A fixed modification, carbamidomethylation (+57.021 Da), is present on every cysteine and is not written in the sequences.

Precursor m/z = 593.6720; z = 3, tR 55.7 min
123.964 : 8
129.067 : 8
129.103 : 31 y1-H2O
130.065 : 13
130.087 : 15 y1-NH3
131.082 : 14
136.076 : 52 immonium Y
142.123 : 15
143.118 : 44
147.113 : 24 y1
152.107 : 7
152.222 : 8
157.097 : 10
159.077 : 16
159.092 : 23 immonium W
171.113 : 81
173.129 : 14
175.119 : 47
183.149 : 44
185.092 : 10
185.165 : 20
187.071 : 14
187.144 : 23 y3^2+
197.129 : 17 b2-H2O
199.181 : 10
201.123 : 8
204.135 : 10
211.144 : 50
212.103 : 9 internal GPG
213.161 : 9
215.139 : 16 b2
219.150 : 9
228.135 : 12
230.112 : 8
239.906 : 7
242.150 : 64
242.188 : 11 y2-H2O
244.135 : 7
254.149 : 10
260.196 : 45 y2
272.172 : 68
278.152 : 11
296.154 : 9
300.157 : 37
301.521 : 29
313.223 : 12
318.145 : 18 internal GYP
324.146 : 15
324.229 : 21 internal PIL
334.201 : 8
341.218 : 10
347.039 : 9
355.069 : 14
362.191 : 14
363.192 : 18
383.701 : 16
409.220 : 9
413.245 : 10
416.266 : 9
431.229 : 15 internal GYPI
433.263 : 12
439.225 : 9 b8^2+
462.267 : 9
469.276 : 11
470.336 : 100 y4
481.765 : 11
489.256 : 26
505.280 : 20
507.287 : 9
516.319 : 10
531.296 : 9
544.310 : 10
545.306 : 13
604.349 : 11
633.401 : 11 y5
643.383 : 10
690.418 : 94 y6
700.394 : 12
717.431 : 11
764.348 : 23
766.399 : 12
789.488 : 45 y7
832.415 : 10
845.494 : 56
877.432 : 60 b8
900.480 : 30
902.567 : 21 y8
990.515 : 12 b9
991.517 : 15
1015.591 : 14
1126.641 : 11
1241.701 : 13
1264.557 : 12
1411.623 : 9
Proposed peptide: ITWHGPGQLVGYPILK, 0.99
Mods: none | Formula: C86H131N21O20 | Mass error: +3.5 ppm | Explained intensity: 35% | Cleavages seen: 9 of 15 | Protein: Octanoyltransferase (lipB, A0ABY6I425) | Position in protein: 77-92 | Species: Streptomyces peucetius
Looks chimeric with: VAAVGALVGAVMK (2+, m/z 593.36): 171.113 (b2), 242.150 (b3), 278.152 (y2), 341.218 (b4), 469.276 (b6), 505.280 (y5), 604.349 (y6), 717.431 (y7), 845.494 (y9), 1015.591 (y11)

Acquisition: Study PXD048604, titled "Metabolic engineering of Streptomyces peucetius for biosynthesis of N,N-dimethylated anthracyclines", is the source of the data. Source organism: Streptomyces peucetius subsp. caesius. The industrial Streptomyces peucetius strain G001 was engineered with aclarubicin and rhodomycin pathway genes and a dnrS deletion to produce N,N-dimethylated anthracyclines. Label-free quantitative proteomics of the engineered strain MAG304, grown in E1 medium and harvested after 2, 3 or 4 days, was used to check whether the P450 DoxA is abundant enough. The sample was digested using trypsin. Acquisition details: instrument Q Exactive HF, fragmentation HCD.